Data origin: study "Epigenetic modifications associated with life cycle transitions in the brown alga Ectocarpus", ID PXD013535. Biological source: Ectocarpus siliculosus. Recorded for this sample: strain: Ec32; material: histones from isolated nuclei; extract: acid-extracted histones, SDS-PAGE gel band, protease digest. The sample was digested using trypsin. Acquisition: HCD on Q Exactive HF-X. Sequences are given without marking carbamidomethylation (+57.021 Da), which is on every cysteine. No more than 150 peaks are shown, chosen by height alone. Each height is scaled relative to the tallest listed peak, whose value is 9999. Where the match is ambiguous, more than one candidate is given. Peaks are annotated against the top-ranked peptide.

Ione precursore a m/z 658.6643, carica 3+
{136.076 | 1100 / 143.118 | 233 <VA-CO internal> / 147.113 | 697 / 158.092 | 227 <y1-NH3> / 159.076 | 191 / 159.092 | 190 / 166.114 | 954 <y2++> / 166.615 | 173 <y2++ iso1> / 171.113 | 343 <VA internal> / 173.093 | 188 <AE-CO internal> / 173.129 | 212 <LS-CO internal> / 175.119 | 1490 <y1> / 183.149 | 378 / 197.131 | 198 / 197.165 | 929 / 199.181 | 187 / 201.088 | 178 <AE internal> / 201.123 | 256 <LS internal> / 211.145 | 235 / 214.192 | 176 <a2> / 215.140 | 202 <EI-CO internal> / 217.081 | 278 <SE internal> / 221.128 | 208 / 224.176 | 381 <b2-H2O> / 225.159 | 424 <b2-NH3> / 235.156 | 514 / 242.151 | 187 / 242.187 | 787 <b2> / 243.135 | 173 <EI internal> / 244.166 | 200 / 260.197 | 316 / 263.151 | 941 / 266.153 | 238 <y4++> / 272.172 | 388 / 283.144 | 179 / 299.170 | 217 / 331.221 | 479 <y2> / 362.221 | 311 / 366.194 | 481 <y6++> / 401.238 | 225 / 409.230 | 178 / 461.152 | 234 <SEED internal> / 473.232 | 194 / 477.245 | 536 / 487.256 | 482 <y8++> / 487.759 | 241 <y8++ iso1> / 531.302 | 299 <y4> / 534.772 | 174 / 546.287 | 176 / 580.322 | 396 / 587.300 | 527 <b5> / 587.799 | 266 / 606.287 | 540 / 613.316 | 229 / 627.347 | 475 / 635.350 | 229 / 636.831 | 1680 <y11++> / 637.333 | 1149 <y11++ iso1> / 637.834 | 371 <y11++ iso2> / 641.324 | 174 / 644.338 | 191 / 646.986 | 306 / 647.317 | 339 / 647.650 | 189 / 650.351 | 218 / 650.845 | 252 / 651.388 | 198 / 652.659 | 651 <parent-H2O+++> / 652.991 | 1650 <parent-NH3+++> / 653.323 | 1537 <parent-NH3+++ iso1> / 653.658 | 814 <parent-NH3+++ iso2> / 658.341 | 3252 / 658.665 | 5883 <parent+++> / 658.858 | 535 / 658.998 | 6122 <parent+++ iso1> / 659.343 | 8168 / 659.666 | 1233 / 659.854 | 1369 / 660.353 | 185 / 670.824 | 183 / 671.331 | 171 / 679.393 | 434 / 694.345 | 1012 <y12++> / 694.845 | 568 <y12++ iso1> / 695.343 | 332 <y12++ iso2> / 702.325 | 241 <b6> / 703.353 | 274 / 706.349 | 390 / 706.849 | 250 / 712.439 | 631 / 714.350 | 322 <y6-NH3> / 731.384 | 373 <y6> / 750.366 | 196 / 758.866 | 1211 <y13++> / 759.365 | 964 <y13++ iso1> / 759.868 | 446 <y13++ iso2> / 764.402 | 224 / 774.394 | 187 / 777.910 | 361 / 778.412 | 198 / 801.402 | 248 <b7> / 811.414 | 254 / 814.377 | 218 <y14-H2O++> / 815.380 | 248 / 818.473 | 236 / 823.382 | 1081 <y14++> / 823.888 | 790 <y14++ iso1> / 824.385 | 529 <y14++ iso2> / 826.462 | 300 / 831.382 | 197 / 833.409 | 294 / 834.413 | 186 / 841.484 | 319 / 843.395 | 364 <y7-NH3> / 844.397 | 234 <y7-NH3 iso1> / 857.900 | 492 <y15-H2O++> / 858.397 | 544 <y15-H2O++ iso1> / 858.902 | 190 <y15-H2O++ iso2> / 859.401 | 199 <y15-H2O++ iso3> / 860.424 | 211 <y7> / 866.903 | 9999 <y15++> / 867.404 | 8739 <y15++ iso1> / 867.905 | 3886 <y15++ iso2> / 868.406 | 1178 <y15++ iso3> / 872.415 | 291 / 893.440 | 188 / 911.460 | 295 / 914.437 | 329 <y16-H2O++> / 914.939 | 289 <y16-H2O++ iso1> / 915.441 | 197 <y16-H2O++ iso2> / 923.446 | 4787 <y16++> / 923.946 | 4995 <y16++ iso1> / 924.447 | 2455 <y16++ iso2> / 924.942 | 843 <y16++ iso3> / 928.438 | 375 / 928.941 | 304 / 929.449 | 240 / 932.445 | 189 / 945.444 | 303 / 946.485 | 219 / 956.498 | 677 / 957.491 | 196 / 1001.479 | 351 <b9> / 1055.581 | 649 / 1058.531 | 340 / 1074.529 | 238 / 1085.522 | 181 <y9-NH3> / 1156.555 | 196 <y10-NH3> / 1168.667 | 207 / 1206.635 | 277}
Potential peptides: {"KLSEEDVAEIEAEAERR": 0.99}
Mods: none; Molecular formula: C81H136N24O33; Monoisotopic mass: 1972.9702 Da; Mass error: +0.5 ppm; Matched intensity: 67%; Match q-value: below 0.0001; Source protein: Carbonic anhydrase (Esi_0125_0083, D7FJ29); Position in protein: 167-183; Protein's organism: Ectocarpus siliculosus